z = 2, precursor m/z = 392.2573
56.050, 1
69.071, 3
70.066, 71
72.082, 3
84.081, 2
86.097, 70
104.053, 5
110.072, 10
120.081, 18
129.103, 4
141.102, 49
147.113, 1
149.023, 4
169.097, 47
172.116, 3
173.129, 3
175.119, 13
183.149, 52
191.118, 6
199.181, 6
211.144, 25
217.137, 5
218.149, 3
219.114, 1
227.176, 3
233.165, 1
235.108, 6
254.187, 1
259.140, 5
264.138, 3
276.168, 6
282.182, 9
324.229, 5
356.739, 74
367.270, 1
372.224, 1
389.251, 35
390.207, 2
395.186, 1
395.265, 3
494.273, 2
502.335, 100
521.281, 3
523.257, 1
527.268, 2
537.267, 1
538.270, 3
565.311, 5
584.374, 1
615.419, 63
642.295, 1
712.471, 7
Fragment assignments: 175.119: y(1) | 276.168: y(2) | 389.251: y(3) | 502.335: y(4) | 615.419: y(5) | 712.471: y(6) | 356.739: y(6)++ | 169.097: b(2) | 282.182: b(3) | 395.265: b(4) | 259.140: y(2)-NH3 | 372.224: y(3)-NH3 | 141.102: a(2) | 254.187: a(3) | 367.270: a(4) | 183.149: internal PI-CO | 199.181: internal IL-CO | 211.144: internal PI | 227.176: internal IL | 324.229: internal PIL | 70.066: imm P | 86.097: imm L/I
Peptide candidates:
1. APILITR (99%)
Molecular formula: C36H66N10O9
Calculated monoisotopic mass: 782.5014 Da
Error: -1.8 ppm
Share of listed intensity explained: 86%
Backbone bonds with an ion: 6 of 6
Neutral mass: 782.500 Da

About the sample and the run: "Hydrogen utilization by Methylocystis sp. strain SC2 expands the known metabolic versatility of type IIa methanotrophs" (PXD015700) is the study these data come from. Sample from Methylocystis hydrogenophila. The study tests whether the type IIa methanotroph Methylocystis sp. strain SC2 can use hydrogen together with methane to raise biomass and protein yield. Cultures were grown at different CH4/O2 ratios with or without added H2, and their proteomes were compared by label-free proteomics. Sample conditions: strain: SC2; material: cells. Cleavage enzyme: trypsin. Acquisition instrument: Q Exactive.